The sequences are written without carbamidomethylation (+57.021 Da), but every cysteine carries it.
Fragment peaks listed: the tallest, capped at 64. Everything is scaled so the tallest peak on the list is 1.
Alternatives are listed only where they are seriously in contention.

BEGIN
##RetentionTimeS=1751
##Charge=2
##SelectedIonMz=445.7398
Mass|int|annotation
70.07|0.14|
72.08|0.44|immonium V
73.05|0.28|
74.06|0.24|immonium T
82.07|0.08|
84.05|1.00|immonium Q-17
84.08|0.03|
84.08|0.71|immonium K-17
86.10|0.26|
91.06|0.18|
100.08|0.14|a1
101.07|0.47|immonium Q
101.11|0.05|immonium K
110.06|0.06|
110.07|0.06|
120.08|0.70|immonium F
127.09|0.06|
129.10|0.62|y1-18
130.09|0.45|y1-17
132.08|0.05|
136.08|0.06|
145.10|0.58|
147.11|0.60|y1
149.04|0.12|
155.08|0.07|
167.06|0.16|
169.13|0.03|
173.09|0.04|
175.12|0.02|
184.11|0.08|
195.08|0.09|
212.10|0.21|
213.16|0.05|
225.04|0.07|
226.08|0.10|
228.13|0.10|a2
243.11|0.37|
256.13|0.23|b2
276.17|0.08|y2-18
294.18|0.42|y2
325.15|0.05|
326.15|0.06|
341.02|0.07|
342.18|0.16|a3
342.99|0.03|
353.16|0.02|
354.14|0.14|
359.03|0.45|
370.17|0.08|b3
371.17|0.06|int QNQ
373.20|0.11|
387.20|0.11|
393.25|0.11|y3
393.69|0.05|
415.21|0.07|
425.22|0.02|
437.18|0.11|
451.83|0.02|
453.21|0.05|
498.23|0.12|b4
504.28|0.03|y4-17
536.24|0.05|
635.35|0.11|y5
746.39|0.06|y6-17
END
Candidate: (+26)-TQNQVFK (prob. 0.90)
Modified residues: an acetaldehyde adduct on the N-terminus; Theoretical neutral mass: 889.4658 Da; Intensity explained: 60%; Bond coverage: 5 of 6; Measured neutral mass: 889.465 Da; Residues whose order the peaks leave open: T1-Q2

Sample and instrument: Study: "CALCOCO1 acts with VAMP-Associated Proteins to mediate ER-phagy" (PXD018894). The material is from Homo sapiens. Sample details: strain: Flp-In T-REx HEK293; material: cell lysate; genotype: stable expression of EGFP-CALCOCO1; treatment: bait: EGFP-CALCOCO1; extract: GFP immunoprecipitate. The peptides come from proteins digested with trypsin. Spectra from Q Exactive, fragmentation method HCD.